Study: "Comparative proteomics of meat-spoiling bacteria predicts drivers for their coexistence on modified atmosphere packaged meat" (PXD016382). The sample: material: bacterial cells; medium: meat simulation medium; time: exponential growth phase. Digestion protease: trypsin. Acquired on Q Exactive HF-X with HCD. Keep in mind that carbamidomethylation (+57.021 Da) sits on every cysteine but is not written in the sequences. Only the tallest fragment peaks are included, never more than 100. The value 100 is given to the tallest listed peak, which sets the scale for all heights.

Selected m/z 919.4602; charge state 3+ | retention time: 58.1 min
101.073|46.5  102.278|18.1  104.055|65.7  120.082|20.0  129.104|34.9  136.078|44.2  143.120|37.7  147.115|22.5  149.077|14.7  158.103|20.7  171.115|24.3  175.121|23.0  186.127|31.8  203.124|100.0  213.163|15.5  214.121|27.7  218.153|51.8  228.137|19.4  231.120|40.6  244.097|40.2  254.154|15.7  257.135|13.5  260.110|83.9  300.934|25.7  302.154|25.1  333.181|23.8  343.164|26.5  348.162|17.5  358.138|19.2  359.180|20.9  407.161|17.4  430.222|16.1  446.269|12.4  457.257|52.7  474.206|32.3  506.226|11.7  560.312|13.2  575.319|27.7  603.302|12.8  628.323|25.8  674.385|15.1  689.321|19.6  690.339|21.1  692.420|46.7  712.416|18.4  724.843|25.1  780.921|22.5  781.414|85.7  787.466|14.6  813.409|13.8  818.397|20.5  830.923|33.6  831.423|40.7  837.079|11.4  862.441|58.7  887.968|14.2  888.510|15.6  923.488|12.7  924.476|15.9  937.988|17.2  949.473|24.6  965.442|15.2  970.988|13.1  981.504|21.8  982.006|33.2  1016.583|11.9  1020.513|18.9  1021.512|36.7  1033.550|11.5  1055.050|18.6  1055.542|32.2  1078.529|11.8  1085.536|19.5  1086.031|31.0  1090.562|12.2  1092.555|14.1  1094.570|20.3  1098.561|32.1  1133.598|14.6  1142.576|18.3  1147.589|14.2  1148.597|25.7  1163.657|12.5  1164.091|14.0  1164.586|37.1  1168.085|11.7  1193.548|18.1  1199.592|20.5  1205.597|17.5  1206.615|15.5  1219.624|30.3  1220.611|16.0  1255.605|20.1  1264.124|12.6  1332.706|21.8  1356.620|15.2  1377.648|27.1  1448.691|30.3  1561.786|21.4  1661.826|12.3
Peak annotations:
| m/z | ion |
|---|---|
| 101.07 | immonium Q |
| 104.06 | immonium M |
| 120.08 | immonium F |
| 143.12 | a2 |
| 171.12 | b2 |
| 175.12 | y1 |
| 244.10 | int. AGD |
| 302.15 | b3 |
| 358.14 | int. AGDN |
| 430.22 | b4 |
| 457.26 | y4 |
| 603.30 | y12(2+) |
| 628.32 | y6 |
| 689.32 | y14(2+) |
| 724.84 | y15(2+) |
| 830.92 | y17(2+) |
| 831.42 | y17(2+) iso1 |
| 862.44 | y8 |
| 937.99 | y19(2+) |
| 949.47 | y9 |
| 965.44 | b9-H2O |
| 981.50 | y20(2+) |
| 982.01 | y20(2+) iso1 |
| 1020.51 | y10 |
| 1055.05 | y21(2+) |
| 1078.53 | b10-H2O |
| 1098.56 | y22(2+) |
| 1164.09 | y23(2+) |
| 1164.59 | y23(2+) iso1 |
| 1205.60 | y12 |
| 1377.65 | y14 |
| 1448.69 | y15 |
| 1561.79 | y16 |
Candidates:
  GIMQMSFSTIVLAGDNAASPHGNPGQR	0.99
Modified residues: none; Chemical formula: C116H186N36O38S2; Monoisotopic mass: 2755.3170 Da; From protein: Xaa-Pro peptidase family protein (RAK27_06800, A0AAW9K7V1); Position in protein: 187-213; Neutral mass: 2755.359 Da; Residues the ladder does not order: G1-I2, T9-I10, G14-D15, N16-A17, P20-H21, G22-N23, P24-Q26